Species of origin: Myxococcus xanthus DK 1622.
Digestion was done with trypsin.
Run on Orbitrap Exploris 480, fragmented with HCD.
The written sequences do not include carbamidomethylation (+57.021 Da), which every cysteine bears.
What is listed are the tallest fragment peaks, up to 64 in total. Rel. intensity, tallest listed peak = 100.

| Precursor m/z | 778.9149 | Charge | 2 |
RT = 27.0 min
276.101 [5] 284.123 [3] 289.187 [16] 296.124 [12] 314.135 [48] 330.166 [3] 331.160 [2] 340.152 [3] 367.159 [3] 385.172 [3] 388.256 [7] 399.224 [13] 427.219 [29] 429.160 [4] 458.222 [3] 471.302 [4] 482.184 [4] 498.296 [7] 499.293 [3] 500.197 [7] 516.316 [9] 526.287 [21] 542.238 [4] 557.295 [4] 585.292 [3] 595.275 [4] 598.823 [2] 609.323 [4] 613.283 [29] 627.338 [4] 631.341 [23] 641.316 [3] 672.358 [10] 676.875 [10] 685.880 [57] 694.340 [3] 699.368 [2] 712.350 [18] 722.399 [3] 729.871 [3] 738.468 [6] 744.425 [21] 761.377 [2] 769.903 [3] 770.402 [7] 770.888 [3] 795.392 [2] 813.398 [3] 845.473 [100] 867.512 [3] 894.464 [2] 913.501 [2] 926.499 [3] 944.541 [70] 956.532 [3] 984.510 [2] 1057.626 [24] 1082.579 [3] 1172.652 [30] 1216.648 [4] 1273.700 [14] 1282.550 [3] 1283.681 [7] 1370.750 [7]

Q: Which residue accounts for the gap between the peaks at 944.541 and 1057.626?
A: They sit 113.085 apart, and that matches leucine or isoleucine (L/I) (residue mass 113.084).

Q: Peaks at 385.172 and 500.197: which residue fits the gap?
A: Gap: 115.025 | Match: aspartate (D) | Residue mass: 115.027

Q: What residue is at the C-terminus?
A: Lysine (K).

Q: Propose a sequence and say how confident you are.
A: ADPTDLVTLDQVAAK, confident, 99%

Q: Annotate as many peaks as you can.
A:
284.123 → b3
289.187 → y3
296.124 → DPT-H2O internal
314.135 → DPT internal
330.166 → TDL internal
367.159 → b4-H2O
385.172 → b4
388.256 → y4
427.219 → PTDL internal
429.160 → DPTD internal
458.222 → TLDQ internal
482.184 → b5-H2O
500.197 → b5
516.316 → y5
526.287 → PTDLV internal
585.292 → a6
595.275 → b6-H2O
613.283 → b6
627.338 → PTDLVT internal
631.341 → y6
676.875 → y13-H2O++
685.880 → y13++
694.340 → b7-H2O
712.350 → b7
744.425 → y7
769.903 → prec-H2O++
770.402 → prec-NH3++
795.392 → b8-H2O
813.398 → b8
845.473 → y8
944.541 → y9
1057.626 → y10
1172.652 → y11
1273.700 → y12
1370.750 → y13

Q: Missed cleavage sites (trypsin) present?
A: No missed sites.

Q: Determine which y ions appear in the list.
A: y3, y4, y5, y6, y7, y8, y9, y10, y11, y12 and y13.

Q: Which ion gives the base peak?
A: At m/z 845.473: y8, corresponding to the last 8 residues (TLDQVAAK), charge 1+.

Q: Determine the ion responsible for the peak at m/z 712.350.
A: Identity of m/z 712.350: b7 - the first 7 residues (ADPTDLV), charge 1+.